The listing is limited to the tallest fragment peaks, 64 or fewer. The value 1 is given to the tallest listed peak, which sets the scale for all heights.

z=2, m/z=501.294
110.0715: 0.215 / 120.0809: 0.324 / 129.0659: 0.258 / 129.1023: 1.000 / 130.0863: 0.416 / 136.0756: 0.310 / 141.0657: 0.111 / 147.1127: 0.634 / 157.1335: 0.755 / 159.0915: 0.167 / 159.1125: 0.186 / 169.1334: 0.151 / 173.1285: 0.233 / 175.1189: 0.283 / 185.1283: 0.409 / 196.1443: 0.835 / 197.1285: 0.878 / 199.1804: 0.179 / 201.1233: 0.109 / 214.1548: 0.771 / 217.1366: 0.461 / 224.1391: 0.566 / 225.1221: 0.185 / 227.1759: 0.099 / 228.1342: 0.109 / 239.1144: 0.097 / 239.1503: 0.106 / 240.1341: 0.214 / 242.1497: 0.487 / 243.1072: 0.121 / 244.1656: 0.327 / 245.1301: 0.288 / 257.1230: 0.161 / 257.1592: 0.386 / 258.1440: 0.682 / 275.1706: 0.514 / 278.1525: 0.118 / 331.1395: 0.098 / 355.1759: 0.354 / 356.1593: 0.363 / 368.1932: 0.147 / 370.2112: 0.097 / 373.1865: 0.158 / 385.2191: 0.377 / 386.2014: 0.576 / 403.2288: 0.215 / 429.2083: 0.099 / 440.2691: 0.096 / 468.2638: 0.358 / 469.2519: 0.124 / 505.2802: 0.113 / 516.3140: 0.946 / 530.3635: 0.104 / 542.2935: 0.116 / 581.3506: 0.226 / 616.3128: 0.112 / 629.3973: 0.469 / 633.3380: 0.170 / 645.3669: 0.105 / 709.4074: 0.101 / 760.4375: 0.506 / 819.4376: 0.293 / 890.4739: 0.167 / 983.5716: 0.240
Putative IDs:
- QLMILQQK 99%
PTMs: none; Theoretical neutral mass: 1000.5739 Da; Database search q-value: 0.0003; Protein: V-type proton ATPase subunit H isoform X1 (LOC118271665, A0A9R0D7N0); Protein positions: 375-382; Organism: Spodoptera frugiperda; Measured neutral mass: 1000.573 Da
Annotation:
147.1127: y1
275.1706: y2
403.2288: y3
516.3140: y4
629.3973: y5
760.4375: y6
242.1497: b2
373.1865: b3
129.1023: y1-H2O
130.0863: y1-NH3
257.1592: y2-H2O
258.1440: y2-NH3
385.2191: y3-H2O
386.2014: y3-NH3
224.1391: b2-H2O
225.1221: b2-NH3
355.1759: b3-H2O
356.1593: b3-NH3
468.2638: b4-H2O
469.2519: b4-NH3
581.3506: b5-H2O
709.4074: b6-H2O
214.1548: a2
199.1804: internal IL-CO
217.1366: internal LM-CO
227.1759: internal IL
245.1301: internal LM
257.1230: internal QQ
370.2112: internal LQQ

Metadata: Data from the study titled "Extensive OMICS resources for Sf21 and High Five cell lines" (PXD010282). The study covers Spodoptera frugiperda and Trichoplusia ni. Proteins were cut into peptides with trypsin. The peak lists were processed by MaxQuant, which moves fragments of known charge to their 1+ m/z.